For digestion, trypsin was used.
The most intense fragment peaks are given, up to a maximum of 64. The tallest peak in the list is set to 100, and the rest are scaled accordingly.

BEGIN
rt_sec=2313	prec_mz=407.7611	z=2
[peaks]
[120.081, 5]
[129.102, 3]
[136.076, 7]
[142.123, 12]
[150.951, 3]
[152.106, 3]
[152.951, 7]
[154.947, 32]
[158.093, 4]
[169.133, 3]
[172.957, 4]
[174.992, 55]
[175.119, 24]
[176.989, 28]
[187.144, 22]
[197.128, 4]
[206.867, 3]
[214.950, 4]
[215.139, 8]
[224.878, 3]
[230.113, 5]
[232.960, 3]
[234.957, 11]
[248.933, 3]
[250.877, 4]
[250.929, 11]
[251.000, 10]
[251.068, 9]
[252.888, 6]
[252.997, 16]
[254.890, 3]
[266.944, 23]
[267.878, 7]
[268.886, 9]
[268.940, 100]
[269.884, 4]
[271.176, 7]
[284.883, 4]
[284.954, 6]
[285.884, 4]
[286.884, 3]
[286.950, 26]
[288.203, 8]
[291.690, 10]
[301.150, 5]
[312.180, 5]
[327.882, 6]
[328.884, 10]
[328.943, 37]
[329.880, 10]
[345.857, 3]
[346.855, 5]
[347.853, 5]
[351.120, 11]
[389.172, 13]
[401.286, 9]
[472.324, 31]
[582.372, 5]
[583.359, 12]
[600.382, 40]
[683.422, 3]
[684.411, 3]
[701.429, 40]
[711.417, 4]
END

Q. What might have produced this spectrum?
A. ITQALLR, probable

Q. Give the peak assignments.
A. 600.382 is y5; 701.429 is y6; 472.324 is y4; 175.119 is y1; 187.144 is a2; 583.359 is y5-NH3; 401.286 is y3; 215.139 is b2; 288.203 is y2; 271.176 is y2-NH3; 301.150 is internal TQA; 158.093 is y1-NH3; 197.128 is b2-H2O; 683.422 is y6-H2O